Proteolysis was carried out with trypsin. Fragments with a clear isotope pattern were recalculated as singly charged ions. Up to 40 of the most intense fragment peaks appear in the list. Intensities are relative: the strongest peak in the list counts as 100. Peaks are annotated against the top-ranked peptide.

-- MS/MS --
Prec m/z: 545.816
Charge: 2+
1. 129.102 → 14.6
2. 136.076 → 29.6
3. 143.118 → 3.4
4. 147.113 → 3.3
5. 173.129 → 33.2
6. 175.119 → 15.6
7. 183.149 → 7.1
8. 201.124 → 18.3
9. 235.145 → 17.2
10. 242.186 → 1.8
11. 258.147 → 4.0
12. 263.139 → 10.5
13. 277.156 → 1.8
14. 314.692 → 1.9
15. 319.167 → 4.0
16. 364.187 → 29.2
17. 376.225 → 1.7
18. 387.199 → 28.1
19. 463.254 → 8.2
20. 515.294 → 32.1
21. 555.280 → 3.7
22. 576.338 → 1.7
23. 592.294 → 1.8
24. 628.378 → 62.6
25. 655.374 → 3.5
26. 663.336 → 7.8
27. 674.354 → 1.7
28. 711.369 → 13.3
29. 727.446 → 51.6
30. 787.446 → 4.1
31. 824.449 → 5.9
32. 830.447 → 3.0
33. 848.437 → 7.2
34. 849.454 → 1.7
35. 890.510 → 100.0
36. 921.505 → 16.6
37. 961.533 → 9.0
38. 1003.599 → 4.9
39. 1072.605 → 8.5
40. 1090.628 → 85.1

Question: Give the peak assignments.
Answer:
mz,ion
136.08,Y immonium
173.13,a2
175.12,y1
201.12,b2
235.15,int. YV-CO
242.19,int. LK
258.15,y4^2+
263.14,int. YV
277.16,int. LY
314.69,y5^2+
364.19,b3
376.23,int. LYV
387.20,y3
463.25,b4
515.29,y4
576.34,b5
628.38,y5
727.45,y6
890.51,y7
1003.60,y8
1090.63,parent

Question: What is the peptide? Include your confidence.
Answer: SLYVLKPDR (confidence 99%)

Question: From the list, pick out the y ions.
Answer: y1, y3, y4, y5, y6, y7 and y8.

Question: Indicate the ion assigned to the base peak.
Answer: m/z 890.510, ion y7, the last 7 residues (YVLKPDR), charge 1+.

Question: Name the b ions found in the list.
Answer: b2, b3, b4 and b5.